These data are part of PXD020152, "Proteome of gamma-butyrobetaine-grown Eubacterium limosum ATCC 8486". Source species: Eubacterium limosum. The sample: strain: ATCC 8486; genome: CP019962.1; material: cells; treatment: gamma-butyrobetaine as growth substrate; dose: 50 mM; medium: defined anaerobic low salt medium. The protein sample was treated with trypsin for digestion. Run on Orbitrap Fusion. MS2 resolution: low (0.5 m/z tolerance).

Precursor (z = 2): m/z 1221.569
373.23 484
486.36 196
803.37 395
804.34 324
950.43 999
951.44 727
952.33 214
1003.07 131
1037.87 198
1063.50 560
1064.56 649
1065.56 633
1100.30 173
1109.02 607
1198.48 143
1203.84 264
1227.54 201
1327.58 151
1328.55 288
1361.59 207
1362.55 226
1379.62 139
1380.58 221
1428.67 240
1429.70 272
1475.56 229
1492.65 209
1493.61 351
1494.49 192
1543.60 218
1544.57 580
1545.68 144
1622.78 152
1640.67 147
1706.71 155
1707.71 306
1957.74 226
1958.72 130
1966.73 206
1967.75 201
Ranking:
1. ILSYGSDYDTTYIFSDDIPEK	99%
Modified residues: none
Theoretical neutral mass: 2441.1162 Da
Share of listed intensity explained: 42%
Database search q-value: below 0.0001
Residues whose order the peaks leave open: I1-D7, T11-Y12, S15-D17, P19-K21
Ions assigned:
- y3, 373.23
- y4, 486.36
- y7, 803.37
- y8, 950.43
- y8 isotope, 951.44
- y9, 1063.50
- b11-18, 1198.48
- y11, 1327.58
- b12-18, 1361.59
- b12-17, 1362.55
- b12, 1379.62
- y12, 1428.67
- b13, 1492.65
- y13, 1543.60
- y14, 1706.71